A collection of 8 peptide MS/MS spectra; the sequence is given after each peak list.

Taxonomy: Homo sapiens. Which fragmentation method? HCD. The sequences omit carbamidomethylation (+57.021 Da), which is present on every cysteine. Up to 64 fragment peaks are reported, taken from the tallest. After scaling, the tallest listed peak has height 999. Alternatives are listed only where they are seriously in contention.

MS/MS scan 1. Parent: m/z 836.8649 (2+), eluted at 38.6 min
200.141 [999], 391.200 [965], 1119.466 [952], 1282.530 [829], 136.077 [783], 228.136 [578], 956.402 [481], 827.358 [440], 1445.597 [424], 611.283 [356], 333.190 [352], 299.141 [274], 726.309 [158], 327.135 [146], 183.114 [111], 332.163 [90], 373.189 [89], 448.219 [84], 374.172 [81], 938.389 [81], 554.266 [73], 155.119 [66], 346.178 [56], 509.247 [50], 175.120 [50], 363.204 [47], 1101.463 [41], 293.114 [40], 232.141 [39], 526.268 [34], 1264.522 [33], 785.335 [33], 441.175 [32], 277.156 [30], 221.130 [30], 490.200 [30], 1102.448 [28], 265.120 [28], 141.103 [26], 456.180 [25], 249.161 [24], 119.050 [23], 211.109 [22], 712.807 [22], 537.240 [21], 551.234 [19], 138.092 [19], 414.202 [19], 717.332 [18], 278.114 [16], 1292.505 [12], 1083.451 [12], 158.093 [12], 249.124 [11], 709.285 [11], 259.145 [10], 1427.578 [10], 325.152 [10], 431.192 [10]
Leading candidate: NLYYYETDYDTGR
Match confidence: almost certain, 99%
Modifications: none
Theoretical neutral mass: 1671.7053 Da
Peak identities:
200.141 [999] a(2), 391.200 [965] b(3), 1119.466 [952] y(9), 1282.530 [829] y(10), 136.077 [783] immonium Y, 228.136 [578] b(2), 956.402 [481] y(8), 827.358 [440] y(7), 1445.597 [424] y(11), 611.283 [356] y(5), 333.190 [352] y(3), 299.141 [274] int(YY-CO), 726.309 [158] y(6), 327.135 [146] int(YY), 183.114 [111] ?, 332.163 [90] ?, 373.189 [89] b(3)-H2O, 448.219 [84] y(4), 374.172 [81] b(3)-NH3, 938.389 [81] y(8)-H2O, 554.266 [73] b(4), 155.119 [66] ?, 346.178 [56] ?, 509.247 [50] ?, 175.120 [50] y(1), 363.204 [47] a(3), 1101.463 [41] y(9)-H2O, 293.114 [40] int(YE), 232.141 [39] y(2), 526.268 [34] a(4), 1264.522 [33] y(10)-H2O, 785.335 [33] ?, 441.175 [32] ?, 277.156 [30] int(LY), 221.130 [30] ?, 490.200 [30] int(YYY), 1102.448 [28] y(9)-NH3, 265.120 [28] int(YE-CO), 141.103 [26] ?, 456.180 [25] int(YYE), 249.161 [24] int(LY-CO), 119.050 [23] ?, 211.109 [22] b(2)-NH3, 712.807 [22] ?, 537.240 [21] b(4)-NH3, 551.234 [19] y(9)-H2O++, 138.092 [19] ?, 414.202 [19] ?, 717.332 [18] b(5), 278.114 [16] ?, 1292.505 [12] ?, 1083.451 [12] ?, 158.093 [12] y(1)-NH3, 249.124 [11] ?, 709.285 [11] y(6)-NH3, 259.145 [10] ?, 1427.578 [10] y(11)-H2O, 325.152 [10] ?, 431.192 [10] y(4)-NH3

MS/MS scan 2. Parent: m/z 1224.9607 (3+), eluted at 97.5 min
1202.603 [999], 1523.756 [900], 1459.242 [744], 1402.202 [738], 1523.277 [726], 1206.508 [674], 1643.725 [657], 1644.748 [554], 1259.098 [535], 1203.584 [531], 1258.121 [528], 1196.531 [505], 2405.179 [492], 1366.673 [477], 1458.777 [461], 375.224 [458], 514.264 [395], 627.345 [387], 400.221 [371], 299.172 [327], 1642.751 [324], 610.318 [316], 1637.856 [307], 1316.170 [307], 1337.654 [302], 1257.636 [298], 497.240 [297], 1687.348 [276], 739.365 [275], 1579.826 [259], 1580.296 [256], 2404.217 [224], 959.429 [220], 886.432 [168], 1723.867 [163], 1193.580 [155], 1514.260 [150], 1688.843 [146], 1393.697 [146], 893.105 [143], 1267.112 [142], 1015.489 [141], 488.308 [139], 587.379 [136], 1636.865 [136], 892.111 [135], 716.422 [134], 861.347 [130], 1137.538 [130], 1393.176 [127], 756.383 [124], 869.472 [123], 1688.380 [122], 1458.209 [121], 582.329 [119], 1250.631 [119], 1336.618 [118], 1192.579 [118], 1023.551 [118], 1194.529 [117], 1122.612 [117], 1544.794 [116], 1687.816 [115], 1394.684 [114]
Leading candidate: LNATNIELATVQPGQNFHMFTKEELEEVIKDI as its M+1 isotope
Match confidence: highly likely, 90%
Modifications: none
Theoretical neutral mass: 3670.8553 Da
Peak identities:
1202.603 [999] y(20)++, 1523.756 [900] ?, 1459.242 [744] ?, 1402.202 [738] y(24)++, 1523.277 [726] y(26)++, 1206.508 [674] ?, 1643.725 [657] ?, 1644.748 [554] ?, 1259.098 [535] ?, 1203.584 [531] ?, 1258.121 [528] y(21)-NH3++, 1196.531 [505] ?, 2405.179 [492] ?, 1366.673 [477] y(23)++, 1458.777 [461] ?, 375.224 [458] y(3), 514.264 [395] b(5), 627.345 [387] b(6), 400.221 [371] b(4), 299.172 [327] b(3), 1642.751 [324] ?, 610.318 [316] b(6)-NH3, 1637.856 [307] ?, 1316.170 [307] y(22)++, 1337.654 [302] ?, 1257.636 [298] y(21)-H2O++, 497.240 [297] b(5)-NH3, 1687.348 [276] y(29)++, 739.365 [275] b(7)-NH3, 1579.826 [259] y(27)++, 1580.296 [256] ?, 2404.217 [224] y(20), 959.429 [220] ?, 886.432 [168] ?, 1723.867 [163] y(14), 1193.580 [155] y(20)-H2O++, 1514.260 [150] y(26)-H2O++, 1688.843 [146] ?, 1393.697 [146] y(24)-NH3++, 893.105 [143] ?, 1267.112 [142] ?, 1015.489 [141] ?, 488.308 [139] y(4), 587.379 [136] y(5), 1636.865 [136] ?, 892.111 [135] ?, 716.422 [134] y(6), 861.347 [130] ?, 1137.538 [130] ?, 1393.176 [127] y(24)-H2O++, 756.383 [124] b(7), 869.472 [123] b(8), 1688.380 [122] ?, 1458.209 [121] ?, 582.329 [119] ?, 1250.631 [119] ?, 1336.618 [118] ?, 1192.579 [118] ?, 1023.551 [118] b(10)-H2O, 1194.529 [117] ?, 1122.612 [117] b(11)-H2O, 1544.794 [116] ?, 1687.816 [115] ?, 1394.684 [114] ?

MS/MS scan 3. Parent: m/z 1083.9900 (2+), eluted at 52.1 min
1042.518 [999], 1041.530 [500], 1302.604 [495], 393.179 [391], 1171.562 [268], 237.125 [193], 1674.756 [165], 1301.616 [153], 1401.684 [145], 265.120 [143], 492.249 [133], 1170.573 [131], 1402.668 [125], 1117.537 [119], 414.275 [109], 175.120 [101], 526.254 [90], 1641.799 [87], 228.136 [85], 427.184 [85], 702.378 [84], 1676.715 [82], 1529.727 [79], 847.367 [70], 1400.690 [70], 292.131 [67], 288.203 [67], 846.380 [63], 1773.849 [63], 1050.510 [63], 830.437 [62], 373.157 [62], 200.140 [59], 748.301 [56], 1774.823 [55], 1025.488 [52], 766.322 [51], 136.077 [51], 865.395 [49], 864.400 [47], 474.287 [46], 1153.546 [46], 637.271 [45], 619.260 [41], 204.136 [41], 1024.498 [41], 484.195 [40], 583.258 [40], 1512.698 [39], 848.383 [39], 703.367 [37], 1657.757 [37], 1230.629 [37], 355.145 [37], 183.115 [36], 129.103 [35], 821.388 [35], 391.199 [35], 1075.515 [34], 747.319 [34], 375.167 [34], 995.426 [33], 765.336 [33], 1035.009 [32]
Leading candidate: TYQVCNVMEPN(deam)QNNWLR
Match confidence: highly likely, 90%
Modifications: deamidation on N11
Theoretical neutral mass: 2165.9623 Da
Peak identities:
1042.518 [999] y(8), 1041.530 [500] ?, 1302.604 [495] y(10), 393.179 [391] b(3), 1171.562 [268] y(9), 237.125 [193] a(2), 1674.756 [165] ?, 1301.616 [153] ?, 1401.684 [145] y(11), 265.120 [143] b(2), 492.249 [133] b(4), 1170.573 [131] ?, 1402.668 [125] ?, 1117.537 [119] ?, 414.275 [109] ?, 175.120 [101] y(1), 526.254 [90] ?, 1641.799 [87] ?, 228.136 [85] int(QV), 427.184 [85] ?, 702.378 [84] y(5), 1676.715 [82] b(14)-NH3, 1529.727 [79] ?, 847.367 [70] b(7)-H2O, 1400.690 [70] ?, 292.131 [67] int(YQ), 288.203 [67] y(2), 846.380 [63] ?, 1773.849 [63] ?, 1050.510 [63] ?, 830.437 [62] y(6), 373.157 [62] ?, 200.140 [59] int(QV-CO), 748.301 [56] b(6)-H2O, 1774.823 [55] y(14), 1025.488 [52] y(8)-NH3, 766.322 [51] b(6), 136.077 [51] immonium Y, 865.395 [49] b(7), 864.400 [47] ?, 474.287 [46] y(3), 1153.546 [46] y(9)-H2O, 637.271 [45] ?, 619.260 [41] ?, 204.136 [41] ?, 1024.498 [41] ?, 484.195 [40] ?, 583.258 [40] ?, 1512.698 [39] ?, 848.383 [39] b(7)-NH3, 703.367 [37] ?, 1657.757 [37] y(13)-H2O, 1230.629 [37] ?, 355.145 [37] ?, 183.115 [36] ?, 129.103 [35] ?, 821.388 [35] ?, 391.199 [35] int(YQV), 1075.515 [34] ?, 747.319 [34] ?, 375.167 [34] b(3)-H2O, 995.426 [33] ?, 765.336 [33] ?, 1035.009 [32] ?

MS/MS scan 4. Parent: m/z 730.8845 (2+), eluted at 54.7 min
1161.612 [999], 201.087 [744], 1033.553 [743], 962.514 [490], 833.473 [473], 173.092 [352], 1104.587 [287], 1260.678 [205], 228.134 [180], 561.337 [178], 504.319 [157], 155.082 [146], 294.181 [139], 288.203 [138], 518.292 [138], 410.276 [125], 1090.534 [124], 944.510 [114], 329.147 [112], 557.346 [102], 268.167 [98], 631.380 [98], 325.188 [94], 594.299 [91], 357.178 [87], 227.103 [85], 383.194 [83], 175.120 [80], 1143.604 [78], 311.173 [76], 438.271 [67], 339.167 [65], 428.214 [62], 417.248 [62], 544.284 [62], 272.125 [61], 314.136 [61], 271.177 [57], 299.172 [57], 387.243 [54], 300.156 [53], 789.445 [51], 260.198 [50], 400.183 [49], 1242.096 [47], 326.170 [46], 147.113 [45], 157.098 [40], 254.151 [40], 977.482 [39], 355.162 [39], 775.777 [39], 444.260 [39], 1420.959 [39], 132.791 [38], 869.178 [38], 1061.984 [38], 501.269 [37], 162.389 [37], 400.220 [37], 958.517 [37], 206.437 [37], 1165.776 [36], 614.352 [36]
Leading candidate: AEVGAAETTLTELR
Match confidence: almost certain, 99%
Modifications: none
Theoretical neutral mass: 1459.7518 Da
Peak identities:
1161.612 [999] y(11), 201.087 [744] b(2), 1033.553 [743] y(9), 962.514 [490] y(8), 833.473 [473] y(7), 173.092 [352] a(2), 1104.587 [287] y(10), 1260.678 [205] y(12), 228.134 [180] int(VGA), 561.337 [178] ?, 504.319 [157] ?, 155.082 [146] ?, 294.181 [139] ?, 288.203 [138] y(2), 518.292 [138] y(4), 410.276 [125] ?, 1090.534 [124] ?, 944.510 [114] y(8)-H2O, 329.147 [112] int(GAAE), 557.346 [102] ?, 268.167 [98] ?, 631.380 [98] y(5), 325.188 [94] ?, 594.299 [91] ?, 357.178 [87] b(4), 227.103 [85] ?, 383.194 [83] ?, 175.120 [80] y(1), 1143.604 [78] y(11)-H2O, 311.173 [76] ?, 438.271 [67] ?, 339.167 [65] b(4)-H2O, 428.214 [62] b(5), 417.248 [62] y(3), 544.284 [62] y(10)-NH3++, 272.125 [61] int(AAE), 314.136 [61] ?, 271.177 [57] y(2)-NH3, 299.172 [57] int(VGAA), 387.243 [54] ?, 300.156 [53] b(3), 789.445 [51] ?, 260.198 [50] ?, 400.183 [49] ?, 1242.096 [47] ?, 326.170 [46] ?, 147.113 [45] ?, 157.098 [40] int(VG), 254.151 [40] ?, 977.482 [39] ?, 355.162 [39] ?, 775.777 [39] ?, 444.260 [39] ?, 1420.959 [39] ?, 132.791 [38] ?, 869.178 [38] ?, 1061.984 [38] ?, 501.269 [37] y(4)-NH3, 162.389 [37] ?, 400.220 [37] y(3)-NH3, 958.517 [37] ?, 206.437 [37] ?, 1165.776 [36] ?, 614.352 [36] y(5)-NH3

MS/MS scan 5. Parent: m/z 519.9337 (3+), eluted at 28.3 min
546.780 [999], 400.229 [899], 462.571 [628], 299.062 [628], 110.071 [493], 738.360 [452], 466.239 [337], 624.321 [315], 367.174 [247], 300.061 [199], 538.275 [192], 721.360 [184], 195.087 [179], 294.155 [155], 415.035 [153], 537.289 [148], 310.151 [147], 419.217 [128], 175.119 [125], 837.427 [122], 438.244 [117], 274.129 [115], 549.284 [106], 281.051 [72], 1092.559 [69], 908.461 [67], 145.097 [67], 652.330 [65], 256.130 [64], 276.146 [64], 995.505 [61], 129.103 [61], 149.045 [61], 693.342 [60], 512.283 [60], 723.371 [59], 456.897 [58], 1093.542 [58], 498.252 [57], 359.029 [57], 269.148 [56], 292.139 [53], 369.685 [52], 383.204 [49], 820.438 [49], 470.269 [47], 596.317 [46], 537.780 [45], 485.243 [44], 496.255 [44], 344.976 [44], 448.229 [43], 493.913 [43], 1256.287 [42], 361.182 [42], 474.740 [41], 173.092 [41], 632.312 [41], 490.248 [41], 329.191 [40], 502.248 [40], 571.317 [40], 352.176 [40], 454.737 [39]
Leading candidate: ATHGVPSAVNSHPQR
Match confidence: almost certain, 99%
Modifications: none
Theoretical neutral mass: 1556.7808 Da
Peak identities:
546.780 [999] y(10)++, 400.229 [899] y(3), 462.571 [628] y(13)+++, 299.062 [628] ?, 110.071 [493] immonium H, 738.360 [452] y(6), 466.239 [337] b(5), 624.321 [315] y(5), 367.174 [247] b(4), 300.061 [199] ?, 538.275 [192] y(10)-NH3++, 721.360 [184] b(8), 195.087 [179] int(HG), 294.155 [155] int(HGV), 415.035 [153] ?, 537.289 [148] y(4), 310.151 [147] b(3), 419.217 [128] y(7)++, 175.119 [125] y(1), 837.427 [122] y(7), 438.244 [117] a(5), 274.129 [115] ?, 549.284 [106] ?, 281.051 [72] ?, 1092.559 [69] y(10), 908.461 [67] y(8), 145.097 [67] a(2), 652.330 [65] ?, 256.130 [64] int(PSA), 276.146 [64] ?, 995.505 [61] y(9), 129.103 [61] ?, 149.045 [61] ?, 693.342 [60] ?, 512.283 [60] ?, 723.371 [59] ?, 456.897 [58] ?, 1093.542 [58] ?, 498.252 [57] y(9)++, 359.029 [57] ?, 269.148 [56] y(4)++, 292.139 [53] b(3)-H2O, 369.685 [52] y(6)++, 383.204 [49] y(3)-NH3, 820.438 [49] b(9), 470.269 [47] ?, 596.317 [46] y(11)++, 537.780 [45] y(10)-H2O++, 485.243 [44] ?, 496.255 [44] y(14)+++, 344.976 [44] ?, 448.229 [43] b(5)-H2O, 493.913 [43] ?, 1256.287 [42] ?, 361.182 [42] b(8)++, 474.740 [41] ?, 173.092 [41] b(2), 632.312 [41] b(7)-H2O, 490.248 [41] ?, 329.191 [40] ?, 502.248 [40] b(11)-H2O++, 571.317 [40] ?, 352.176 [40] b(8)-H2O++, 454.737 [39] y(8)++

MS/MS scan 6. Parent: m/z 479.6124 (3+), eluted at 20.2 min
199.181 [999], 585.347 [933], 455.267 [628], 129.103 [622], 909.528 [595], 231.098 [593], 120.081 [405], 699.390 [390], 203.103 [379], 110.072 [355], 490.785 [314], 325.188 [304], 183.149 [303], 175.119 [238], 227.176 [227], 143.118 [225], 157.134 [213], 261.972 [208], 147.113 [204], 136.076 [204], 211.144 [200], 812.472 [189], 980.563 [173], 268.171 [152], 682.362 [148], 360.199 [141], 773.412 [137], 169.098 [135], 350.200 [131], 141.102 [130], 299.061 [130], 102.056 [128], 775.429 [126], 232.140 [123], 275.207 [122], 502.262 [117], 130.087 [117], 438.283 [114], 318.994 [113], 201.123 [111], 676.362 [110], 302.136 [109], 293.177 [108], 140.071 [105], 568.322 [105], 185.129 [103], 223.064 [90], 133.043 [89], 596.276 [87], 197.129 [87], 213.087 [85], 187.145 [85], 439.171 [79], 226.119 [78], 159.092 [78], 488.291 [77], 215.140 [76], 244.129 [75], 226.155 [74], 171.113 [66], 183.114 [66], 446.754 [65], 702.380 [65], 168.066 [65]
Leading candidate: LLTEAPLNPKANR
Match confidence: almost certain, 99%
Modifications: none
Theoretical neutral mass: 1435.8147 Da
Peak identities:
199.181 [999] a(2), 585.347 [933] y(5), 455.267 [628] y(8)++, 129.103 [622] ?, 909.528 [595] y(8), 231.098 [593] int(TE), 120.081 [405] ?, 699.390 [390] y(6), 203.103 [379] int(TE-CO), 110.072 [355] ?, 490.785 [314] y(9)++, 325.188 [304] int(PLN), 183.149 [303] int(PL-CO), 175.119 [238] y(1), 227.176 [227] b(2), 143.118 [225] ?, 157.134 [213] ?, 261.972 [208] ?, 147.113 [204] ?, 136.076 [204] ?, 211.144 [200] int(PL), 812.472 [189] y(7), 980.563 [173] y(9), 268.171 [152] ?, 682.362 [148] y(6)-NH3, 360.199 [141] y(3), 773.412 [137] ?, 169.098 [135] int(AP), 350.200 [131] y(6)++, 141.102 [130] int(AP-CO), 299.061 [130] ?, 102.056 [128] immonium E, 775.429 [126] ?, 232.140 [123] ?, 275.207 [122] ?, 502.262 [117] ?, 130.087 [117] ?, 438.283 [114] ?, 318.994 [113] ?, 201.123 [111] ?, 676.362 [110] ?, 302.136 [109] int(TEA), 293.177 [108] y(5)++, 140.071 [105] ?, 568.322 [105] y(5)-NH3, 185.129 [103] ?, 223.064 [90] ?, 133.043 [89] ?, 596.276 [87] ?, 197.129 [87] int(LT-H2O), 213.087 [85] int(TE-H2O), 187.145 [85] int(LT-CO), 439.171 [79] ?, 226.119 [78] ?, 159.092 [78] ?, 488.291 [77] y(4), 215.140 [76] int(LT), 244.129 [75] ?, 226.155 [74] int(PK), 171.113 [66] ?, 183.114 [66] ?, 446.754 [65] y(8)-NH3++, 702.380 [65] ?, 168.066 [65] ?

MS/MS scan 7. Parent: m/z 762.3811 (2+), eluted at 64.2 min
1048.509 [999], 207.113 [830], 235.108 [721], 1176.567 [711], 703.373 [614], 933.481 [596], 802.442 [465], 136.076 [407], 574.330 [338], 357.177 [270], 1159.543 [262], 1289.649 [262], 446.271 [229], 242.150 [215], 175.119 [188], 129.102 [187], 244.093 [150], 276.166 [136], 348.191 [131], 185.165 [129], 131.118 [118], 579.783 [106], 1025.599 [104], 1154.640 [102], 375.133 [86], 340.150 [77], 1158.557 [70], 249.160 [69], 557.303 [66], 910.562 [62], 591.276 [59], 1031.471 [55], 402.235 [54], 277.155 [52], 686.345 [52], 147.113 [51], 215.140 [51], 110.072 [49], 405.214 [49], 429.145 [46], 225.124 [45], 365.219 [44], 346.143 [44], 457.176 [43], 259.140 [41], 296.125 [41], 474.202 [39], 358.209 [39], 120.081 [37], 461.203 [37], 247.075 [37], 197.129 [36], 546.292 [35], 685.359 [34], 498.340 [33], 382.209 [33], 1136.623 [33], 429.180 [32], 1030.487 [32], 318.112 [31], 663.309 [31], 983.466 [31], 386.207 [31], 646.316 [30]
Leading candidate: AYLQDMVEQGITR
Match confidence: almost certain, 99%
Modifications: none
Theoretical neutral mass: 1522.7450 Da
Peak identities:
1048.509 [999] y(9), 207.113 [830] a(2), 235.108 [721] b(2), 1176.567 [711] y(10), 703.373 [614] y(6), 933.481 [596] y(8), 802.442 [465] y(7), 136.076 [407] immonium Y, 574.330 [338] y(5), 357.177 [270] int(LQD), 1159.543 [262] y(10)-NH3, 1289.649 [262] y(11), 446.271 [229] y(4), 242.150 [215] int(LQ), 175.119 [188] y(1), 129.102 [187] ?, 244.093 [150] int(QD), 276.166 [136] y(2), 348.191 [131] b(3), 185.165 [129] ?, 131.118 [118] ?, 579.783 [106] y(10)-H2O++, 1025.599 [104] ?, 1154.640 [102] ?, 375.133 [86] int(QDM), 340.150 [77] ?, 1158.557 [70] y(10)-H2O, 249.160 [69] int(YL-CO), 557.303 [66] y(5)-NH3, 910.562 [62] ?, 591.276 [59] b(5), 1031.471 [55] ?, 402.235 [54] ?, 277.155 [52] int(YL), 686.345 [52] y(6)-NH3, 147.113 [51] ?, 215.140 [51] int(IT), 110.072 [49] ?, 405.214 [49] int(YLQ), 429.145 [46] ?, 225.124 [45] ?, 365.219 [44] ?, 346.143 [44] int(DMV), 457.176 [43] ?, 259.140 [41] y(2)-NH3, 296.125 [41] ?, 474.202 [39] int(QDMV), 358.209 [39] ?, 120.081 [37] ?, 461.203 [37] ?, 247.075 [37] int(DM), 197.129 [36] int(IT-H2O), 546.292 [35] ?, 685.359 [34] y(6)-H2O, 498.340 [33] ?, 382.209 [33] ?, 1136.623 [33] ?, 429.180 [32] ?, 1030.487 [32] ?, 318.112 [31] ?, 663.309 [31] ?, 983.466 [31] ?, 386.207 [31] ?, 646.316 [30] ?

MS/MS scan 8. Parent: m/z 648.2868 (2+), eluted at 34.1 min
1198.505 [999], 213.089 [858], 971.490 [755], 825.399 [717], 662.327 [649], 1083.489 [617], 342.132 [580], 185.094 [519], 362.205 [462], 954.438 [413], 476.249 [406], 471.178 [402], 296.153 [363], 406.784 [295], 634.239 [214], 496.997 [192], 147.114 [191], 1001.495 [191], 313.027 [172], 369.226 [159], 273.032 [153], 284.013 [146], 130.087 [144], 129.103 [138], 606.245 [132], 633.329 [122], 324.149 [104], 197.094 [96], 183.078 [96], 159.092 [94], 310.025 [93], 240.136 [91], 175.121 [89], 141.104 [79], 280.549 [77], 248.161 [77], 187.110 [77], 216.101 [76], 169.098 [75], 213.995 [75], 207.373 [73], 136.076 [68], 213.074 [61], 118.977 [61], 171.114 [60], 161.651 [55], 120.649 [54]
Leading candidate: PDEEYWNSQK
Match confidence: almost certain, 99%
Modifications: none
Theoretical neutral mass: 1294.5466 Da
Peak identities:
1198.505 [999] y(9), 213.089 [858] b(2), 971.490 [755] ?, 825.399 [717] y(6), 662.327 [649] y(5), 1083.489 [617] y(8), 342.132 [580] b(3), 185.094 [519] a(2), 362.205 [462] y(3), 954.438 [413] y(7), 476.249 [406] y(4), 471.178 [402] b(4), 296.153 [363] ?, 406.784 [295] ?, 634.239 [214] b(5), 496.997 [192] ?, 147.114 [191] y(1), 1001.495 [191] ?, 313.027 [172] ?, 369.226 [159] ?, 273.032 [153] ?, 284.013 [146] ?, 130.087 [144] y(1)-NH3, 129.103 [138] y(1)-H2O, 606.245 [132] a(5), 633.329 [122] ?, 324.149 [104] ?, 197.094 [96] ?, 183.078 [96] ?, 159.092 [94] immonium W, 310.025 [93] ?, 240.136 [91] ?, 175.121 [89] ?, 141.104 [79] ?, 280.549 [77] ?, 248.161 [77] ?, 187.110 [77] ?, 216.101 [76] int(SQ), 169.098 [75] ?, 213.995 [75] ?, 207.373 [73] ?, 136.076 [68] immonium Y, 213.074 [61] ?, 118.977 [61] ?, 171.114 [60] ?, 161.651 [55] ?, 120.649 [54] ?